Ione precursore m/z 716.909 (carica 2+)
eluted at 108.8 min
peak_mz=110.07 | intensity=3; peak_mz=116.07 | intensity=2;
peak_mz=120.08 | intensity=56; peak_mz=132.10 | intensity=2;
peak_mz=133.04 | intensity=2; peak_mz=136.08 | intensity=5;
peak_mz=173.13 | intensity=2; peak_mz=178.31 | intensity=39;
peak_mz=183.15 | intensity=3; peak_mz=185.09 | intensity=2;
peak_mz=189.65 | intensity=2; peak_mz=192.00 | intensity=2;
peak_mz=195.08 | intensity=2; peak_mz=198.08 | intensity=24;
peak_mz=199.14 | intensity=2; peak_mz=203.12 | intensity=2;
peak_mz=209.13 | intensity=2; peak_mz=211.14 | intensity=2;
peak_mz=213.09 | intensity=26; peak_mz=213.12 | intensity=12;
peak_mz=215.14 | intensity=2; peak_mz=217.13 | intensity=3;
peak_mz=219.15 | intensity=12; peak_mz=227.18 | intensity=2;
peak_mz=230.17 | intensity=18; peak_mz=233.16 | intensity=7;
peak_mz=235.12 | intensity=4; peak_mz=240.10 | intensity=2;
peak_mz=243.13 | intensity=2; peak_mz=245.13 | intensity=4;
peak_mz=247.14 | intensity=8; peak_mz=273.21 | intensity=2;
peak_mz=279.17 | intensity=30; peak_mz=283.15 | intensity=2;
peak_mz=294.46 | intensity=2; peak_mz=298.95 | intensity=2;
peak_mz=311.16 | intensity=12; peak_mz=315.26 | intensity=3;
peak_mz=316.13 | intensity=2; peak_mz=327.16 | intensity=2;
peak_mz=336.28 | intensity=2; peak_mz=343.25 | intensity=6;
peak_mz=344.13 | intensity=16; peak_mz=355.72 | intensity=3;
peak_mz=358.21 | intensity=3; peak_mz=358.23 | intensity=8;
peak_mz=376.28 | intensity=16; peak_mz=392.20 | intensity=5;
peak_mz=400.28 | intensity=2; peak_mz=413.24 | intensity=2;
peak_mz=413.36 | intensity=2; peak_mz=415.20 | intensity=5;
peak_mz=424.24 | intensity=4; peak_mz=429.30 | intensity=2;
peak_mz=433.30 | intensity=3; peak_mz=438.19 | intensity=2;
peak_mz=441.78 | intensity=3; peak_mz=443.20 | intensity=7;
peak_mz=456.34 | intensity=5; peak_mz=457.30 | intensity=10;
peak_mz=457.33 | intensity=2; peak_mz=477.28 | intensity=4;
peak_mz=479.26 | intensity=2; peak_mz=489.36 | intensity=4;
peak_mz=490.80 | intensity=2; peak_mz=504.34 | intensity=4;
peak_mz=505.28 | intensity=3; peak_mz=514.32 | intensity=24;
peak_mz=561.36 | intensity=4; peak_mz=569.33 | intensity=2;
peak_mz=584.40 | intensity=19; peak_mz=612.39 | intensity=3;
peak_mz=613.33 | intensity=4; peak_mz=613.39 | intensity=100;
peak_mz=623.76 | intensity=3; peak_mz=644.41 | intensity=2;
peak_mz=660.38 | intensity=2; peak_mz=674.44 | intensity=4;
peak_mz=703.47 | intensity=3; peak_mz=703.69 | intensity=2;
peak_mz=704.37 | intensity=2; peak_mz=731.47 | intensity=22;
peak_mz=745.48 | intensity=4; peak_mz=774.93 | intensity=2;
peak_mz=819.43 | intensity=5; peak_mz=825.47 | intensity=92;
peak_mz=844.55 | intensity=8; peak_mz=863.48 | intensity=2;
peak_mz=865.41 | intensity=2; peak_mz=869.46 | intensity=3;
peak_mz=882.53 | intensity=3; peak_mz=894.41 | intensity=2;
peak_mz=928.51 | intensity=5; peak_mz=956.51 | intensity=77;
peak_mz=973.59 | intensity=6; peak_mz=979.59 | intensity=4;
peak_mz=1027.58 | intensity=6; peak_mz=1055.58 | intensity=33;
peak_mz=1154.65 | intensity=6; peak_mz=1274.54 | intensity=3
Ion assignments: 120.08 -> imm F | 132.10 -> y1 | 185.09 -> internal-PD-28 | 199.14 -> internal-VV | 213.09 -> internal-PD | 219.15 -> internal-VF-28 | 230.17 -> cleaved tag | 247.14 -> internal-VF | 279.17 -> y2 | 344.13 -> internal-PDM | 358.23 -> b1 | 429.30 -> a2 | 443.20 -> internal-VPDM | 457.30 -> b2 | 514.32 -> b3 | 613.39 -> b4 | 825.47 -> b6 | 928.51 -> a7 | 956.51 -> b7 | 1027.58 -> a8 | 1055.58 -> b8 | 1154.65 -> b9
Peptide: [+229.1629]-QVGVPDMVVFL
Estimated confidence: firm
Alternative assignments: -
Modified residues: a TMT 6/10/11-plex tag on the N-terminus
Formula: C64[13C]4H110N13[15N]O17S
Bond coverage: 9 of 10
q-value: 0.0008
Measured neutral mass: 1431.803 Da

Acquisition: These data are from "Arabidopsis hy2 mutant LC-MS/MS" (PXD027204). The sample was prepared from Arabidopsis thaliana. Sample conditions: strain: Col-4; material: seedlings; genotype: wild type; medium: half-strength Murashige and Skoog, 1% sucrose, agar; fraction: 5. Digestion was done with trypsin. Fragment spectra were generated by HCD and measured on Orbitrap Fusion Lumos.